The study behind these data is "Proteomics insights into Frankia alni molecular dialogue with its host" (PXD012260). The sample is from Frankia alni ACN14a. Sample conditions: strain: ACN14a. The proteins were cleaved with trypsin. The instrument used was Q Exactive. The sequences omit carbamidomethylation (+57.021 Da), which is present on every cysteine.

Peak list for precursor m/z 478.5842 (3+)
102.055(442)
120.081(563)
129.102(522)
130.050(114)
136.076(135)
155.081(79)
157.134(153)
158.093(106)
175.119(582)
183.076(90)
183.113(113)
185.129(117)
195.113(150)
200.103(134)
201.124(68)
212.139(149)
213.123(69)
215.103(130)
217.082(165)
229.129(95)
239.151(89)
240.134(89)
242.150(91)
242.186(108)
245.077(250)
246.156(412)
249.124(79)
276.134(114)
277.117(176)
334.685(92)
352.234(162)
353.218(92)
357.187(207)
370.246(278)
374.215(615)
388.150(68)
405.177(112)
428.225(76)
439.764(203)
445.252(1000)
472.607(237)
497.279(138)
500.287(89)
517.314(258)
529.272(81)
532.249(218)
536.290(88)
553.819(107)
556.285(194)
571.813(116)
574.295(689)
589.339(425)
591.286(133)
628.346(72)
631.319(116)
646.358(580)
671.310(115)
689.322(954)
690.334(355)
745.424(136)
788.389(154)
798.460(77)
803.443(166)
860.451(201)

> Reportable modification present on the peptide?
No, none.

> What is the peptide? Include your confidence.
KLQFEVDEAQAR - 99%

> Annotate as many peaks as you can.
  175.12 y1
  246.16 y2
  374.22 y3
  445.25 y4
  574.30 y5
  689.32 y6
  788.39 y7
  242.19 b2
  370.25 b3
  517.31 b4
  646.36 b5
  745.42 b6
  860.45 b7
  158.09 y1-NH3
  229.13 y2-NH3
  357.19 y3-NH3
  428.23 y4-NH3
  556.29 y5-H2O
  671.31 y6-H2O
  352.23 b3-H2O
  353.22 b3-NH3
  500.29 b4-NH3
  628.35 b5-H2O
  200.10 int. AQ
  215.10 int. VD
  217.08 int. DE-CO
  242.15 int. LQ
  245.08 int. DE
  249.12 int. FE-CO
  276.13 int. QF
  277.12 int. FE
  405.18 int. QFE
  102.06 E immonium
  120.08 F immonium

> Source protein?
Serine--tRNA ligase (serS, Q0RNT4), residues 51 to 62.

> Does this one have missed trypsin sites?
Missed after K1; count 1.

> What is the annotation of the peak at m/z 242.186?
What appears at m/z 242.186 is b2, namely the first 2 residues (KL), charge 1+.

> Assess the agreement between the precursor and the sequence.
The calculated m/z equals 478.5843; accordingly, the error equals -0.2 ppm.